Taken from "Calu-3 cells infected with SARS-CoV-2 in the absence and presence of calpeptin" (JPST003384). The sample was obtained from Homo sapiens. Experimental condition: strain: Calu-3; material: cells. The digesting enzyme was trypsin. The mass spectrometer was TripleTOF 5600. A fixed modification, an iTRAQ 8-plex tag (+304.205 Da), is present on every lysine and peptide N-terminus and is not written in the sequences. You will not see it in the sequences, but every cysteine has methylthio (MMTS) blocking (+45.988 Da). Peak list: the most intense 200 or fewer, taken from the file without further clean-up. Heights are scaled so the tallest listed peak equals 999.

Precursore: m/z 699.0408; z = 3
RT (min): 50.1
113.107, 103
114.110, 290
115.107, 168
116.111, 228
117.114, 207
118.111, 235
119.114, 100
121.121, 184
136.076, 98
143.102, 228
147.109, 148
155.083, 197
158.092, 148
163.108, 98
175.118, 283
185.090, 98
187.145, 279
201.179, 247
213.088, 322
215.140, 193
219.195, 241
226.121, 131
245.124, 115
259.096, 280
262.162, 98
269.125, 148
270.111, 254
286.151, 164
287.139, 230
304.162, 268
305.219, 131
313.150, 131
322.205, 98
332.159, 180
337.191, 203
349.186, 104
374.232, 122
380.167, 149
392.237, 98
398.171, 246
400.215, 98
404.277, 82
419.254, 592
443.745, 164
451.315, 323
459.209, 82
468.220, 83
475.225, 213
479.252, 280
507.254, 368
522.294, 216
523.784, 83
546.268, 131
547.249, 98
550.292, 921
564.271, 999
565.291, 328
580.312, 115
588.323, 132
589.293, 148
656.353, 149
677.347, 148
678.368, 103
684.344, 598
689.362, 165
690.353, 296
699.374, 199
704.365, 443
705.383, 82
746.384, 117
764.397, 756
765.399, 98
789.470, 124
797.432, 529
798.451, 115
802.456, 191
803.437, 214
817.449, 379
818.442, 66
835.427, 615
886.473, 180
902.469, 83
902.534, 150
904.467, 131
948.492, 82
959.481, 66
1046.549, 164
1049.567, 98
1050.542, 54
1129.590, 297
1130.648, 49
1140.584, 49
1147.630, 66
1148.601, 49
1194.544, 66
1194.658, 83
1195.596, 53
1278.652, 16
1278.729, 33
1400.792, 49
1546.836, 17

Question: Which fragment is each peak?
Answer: y1 +R 175.118 | y3 +SS 349.186 | y5 +GT 507.254 | y6 +G 564.271 | y7 +L 677.347 | y8 +S 764.397 | y9 +A 835.427 | y10 +L 948.492 | y11 +T 1049.567 | y14 +SAA 1278.652 | b1 +N 419.254 | b2 +M 550.292 | b4 +PG 704.365 | b5 +L 817.449 | b6 +S 904.467 | b8 +AA 1046.549 | b9 +T 1147.630 | y1-NH3 158.092 | y2-NH3 245.124 | y3-NH3 332.159 | y6-H2O 546.268 | y6-NH3 547.249 | y8-H2O 746.384 | b6-H2O 886.473 | b9-H2O 1129.590 | a2 522.294 | reporter ion 113.107 | reporter ion 114.110 | reporter ion 115.107 | reporter ion 116.111 | reporter ion 117.114 | reporter ion 118.111 | reporter ion 119.114 | reporter ion 121.121 | y8 M+1 765.399

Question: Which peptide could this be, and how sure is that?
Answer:
1. NMPGLSAATLASLGGTSSR [firm]

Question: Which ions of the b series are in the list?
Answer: b1, b2, b4, b5, b6, b8 and b9.

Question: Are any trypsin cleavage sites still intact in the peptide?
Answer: No missed cleavages.